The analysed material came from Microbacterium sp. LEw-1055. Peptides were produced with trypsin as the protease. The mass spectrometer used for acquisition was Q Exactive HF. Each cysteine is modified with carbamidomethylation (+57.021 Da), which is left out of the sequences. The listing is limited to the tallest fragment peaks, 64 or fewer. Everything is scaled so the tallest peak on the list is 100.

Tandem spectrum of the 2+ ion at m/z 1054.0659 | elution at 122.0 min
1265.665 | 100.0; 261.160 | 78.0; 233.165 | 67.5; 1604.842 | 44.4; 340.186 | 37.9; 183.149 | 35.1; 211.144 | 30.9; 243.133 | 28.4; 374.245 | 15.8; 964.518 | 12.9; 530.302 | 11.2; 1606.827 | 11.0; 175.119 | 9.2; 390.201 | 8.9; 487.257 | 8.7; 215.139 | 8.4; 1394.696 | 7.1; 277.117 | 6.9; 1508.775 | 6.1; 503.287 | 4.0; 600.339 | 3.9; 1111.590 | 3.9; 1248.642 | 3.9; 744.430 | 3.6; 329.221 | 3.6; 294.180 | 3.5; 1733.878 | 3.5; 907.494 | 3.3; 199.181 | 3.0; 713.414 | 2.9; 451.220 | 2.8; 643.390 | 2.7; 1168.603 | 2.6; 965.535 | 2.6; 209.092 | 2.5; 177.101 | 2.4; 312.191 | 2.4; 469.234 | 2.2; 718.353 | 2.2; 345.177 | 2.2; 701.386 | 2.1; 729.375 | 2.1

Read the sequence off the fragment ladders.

The precursor at m/z 1054.0659, charge 2+, has a neutral mass of 2106.117 Da.

Start at 19.018 (water plus a proton) and follow the y series from the C-terminus:
y1 175.119: +156.101 = R
y? 530.302: +355.183 = an open gap
y? 643.390: +113.088 = L/I
y? 744.430: +101.040 = T
y? 907.494: +163.064 = Y
y? 964.518: +57.024 = G
y? 1111.590: +147.072 = F
y? 1168.603: +57.013 = G
y? 1265.665: +97.062 = P
y? 1394.696: +129.031 = E
y? 1604.842: +210.146 = a gap that fits L/I + P (order open)
y? 1733.878: +129.036 = E
MH+ - last y ion: 373.25 = an open gap

The b series is read from the N-terminus and starts from a proton (1.007):
b2 261.160: +260.153 = a gap that fits F + L/I (order open)
b3 374.245: +113.085 = L/I
b4 503.287: +129.042 = E
b5 600.339: +97.052 = P
b6 713.414: +113.075 = L/I

Reading, N- to C-terminus: [gap 260.153]LEPLEPGFGYTL[gap 355.183]R (unresolved stretches are given as masses). Read L as L or I.

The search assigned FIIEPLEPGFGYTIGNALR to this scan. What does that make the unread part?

FI weighs 260.152, for the gap of 260.153.
GNAL weighs 355.186, for the gap of 355.183.
Whole peptide: calculated 2106.115 Da, measured 2106.117.

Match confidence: secure
Marked peaks:
1265.665 y(12)
261.160 b(2)
233.165 a(2)
1604.842 y(15)
340.186 IEP internal
183.149 PL-CO internal
211.144 PL internal
243.133 IE internal
374.245 b(3)
964.518 y(9)
530.302 y(5)
175.119 y(1)
215.139 TI internal
1394.696 y(13)
503.287 b(4)
600.339 b(5)
1111.590 y(10)
1248.642 y(12)-NH3
744.430 y(7)
1733.878 y(16)
907.494 y(8)
713.414 b(6)
643.390 y(6)
1168.603 y(11)